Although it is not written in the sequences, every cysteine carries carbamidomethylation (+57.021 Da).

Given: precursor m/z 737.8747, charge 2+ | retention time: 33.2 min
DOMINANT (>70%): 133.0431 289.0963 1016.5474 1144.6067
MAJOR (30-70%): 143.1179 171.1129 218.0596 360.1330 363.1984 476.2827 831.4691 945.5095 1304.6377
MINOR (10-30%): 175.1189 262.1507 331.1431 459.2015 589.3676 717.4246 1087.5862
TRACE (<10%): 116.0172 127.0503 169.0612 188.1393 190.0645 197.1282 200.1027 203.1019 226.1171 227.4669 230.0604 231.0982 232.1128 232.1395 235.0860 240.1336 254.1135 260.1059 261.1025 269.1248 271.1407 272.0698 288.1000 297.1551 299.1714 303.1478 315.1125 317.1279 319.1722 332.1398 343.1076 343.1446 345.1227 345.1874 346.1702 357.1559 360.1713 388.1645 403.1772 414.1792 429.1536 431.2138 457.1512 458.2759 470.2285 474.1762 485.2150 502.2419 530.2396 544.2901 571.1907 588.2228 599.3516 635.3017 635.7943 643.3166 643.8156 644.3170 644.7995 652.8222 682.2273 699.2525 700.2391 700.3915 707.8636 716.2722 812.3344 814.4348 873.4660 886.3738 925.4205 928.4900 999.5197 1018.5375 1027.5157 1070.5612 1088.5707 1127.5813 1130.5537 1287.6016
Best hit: AVCGAANNQLLTSR
Confidence in the match: near certain
Elemental formula: C59H103N21O21S
Theoretical neutral mass: 1473.7358 Da
Error: -0.7 ppm
Share of listed intensity explained: 85%
Backbone bonds with an ion: 12 of 13
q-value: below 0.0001
From protein: Glu/Leu/Phe/Val dehydrogenase family protein (MXAN_1074, Q1DDD9)
Position in protein: 253-266
Organism: Myxococcus xanthus
Explained peaks:
y(1) 175.12
y(2) 262.15
y(3) 363.20
y(4) 476.28
y(5) 589.37
y(6) 717.42
y(7) 831.47
y(8) 945.51
y(9) 1016.55
y(10) 1087.59
y(11) 1144.61
y(12) 1304.64
y(12)^2 652.82
b(2) 171.11
b(3) 331.14
b(4) 388.16
b(5) 459.20
b(6) 530.24
y(3)-18 345.19
y(3)-17 346.17
y(4)-18 458.28
y(6)-17 700.39
y(7)-17 814.43
y(8)-17 928.49
y(9)-17 999.52
y(10)-17 1070.56
y(11)-17 1127.58
y(12)-17 1287.60
y(12)-18^2 643.82
a(2) 143.12
a(3) 303.15
a(4) 360.17
a(6) 502.24
int CG-28 190.06
int GAA 200.10
int CG 218.06
int VC-28 232.11
int VC 260.11
int CGA 289.10
int VCG 317.13
int CGAA 360.13
imm(C(cam)) 133.04
y(12)-18^2 isotope 644.32

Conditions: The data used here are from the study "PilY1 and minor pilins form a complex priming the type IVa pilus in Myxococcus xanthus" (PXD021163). Origin (species): Myxococcus xanthus DK 1622. Conditions of this sample: strain: DK1622 derivative. The peptides result from digestion with trypsin. Data were collected on Q Exactive.